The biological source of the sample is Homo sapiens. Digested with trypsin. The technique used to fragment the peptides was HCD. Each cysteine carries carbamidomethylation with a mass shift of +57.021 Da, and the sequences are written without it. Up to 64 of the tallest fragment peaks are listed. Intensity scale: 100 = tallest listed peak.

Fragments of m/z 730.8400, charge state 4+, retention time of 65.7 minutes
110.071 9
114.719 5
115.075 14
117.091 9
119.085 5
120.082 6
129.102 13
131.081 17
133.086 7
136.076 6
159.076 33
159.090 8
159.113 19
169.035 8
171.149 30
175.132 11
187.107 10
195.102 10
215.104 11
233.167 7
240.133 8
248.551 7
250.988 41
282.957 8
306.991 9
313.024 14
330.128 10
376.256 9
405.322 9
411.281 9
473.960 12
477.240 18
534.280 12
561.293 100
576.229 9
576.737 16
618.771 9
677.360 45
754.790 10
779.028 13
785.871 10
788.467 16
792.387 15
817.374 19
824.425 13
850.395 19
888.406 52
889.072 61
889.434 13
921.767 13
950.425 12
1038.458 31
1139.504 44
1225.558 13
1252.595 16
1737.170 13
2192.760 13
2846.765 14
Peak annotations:
ion	m/z
immonium H	110.07
immonium F	120.08
y1-H2O	129.10
a2	131.08
b2	159.08
immonium W	159.09
b3-H2O	240.13
int(DVD)	330.13
y3	376.26
y5	677.36
y6	792.39
y22(3+)	888.41
y24(3+)	950.43
y8	1038.46
y9	1139.50
y10	1252.60
Candidates:
1) ASVDVDMHMDLHGLFITDMDWDTKK (90%)
Mods: none
Elemental formula: C127H194N32O41S3
Precursor error: +2.3 ppm
Matched intensity: 33%
Protein: Beta,beta-carotene 15,15'-dioxygenase (BCO1, Q9HAY6)
Residues: 503-527
Taxon: Homo sapiens
Residues the ladder does not order: D4-F15, D18-M19, W21-D22, T23-K25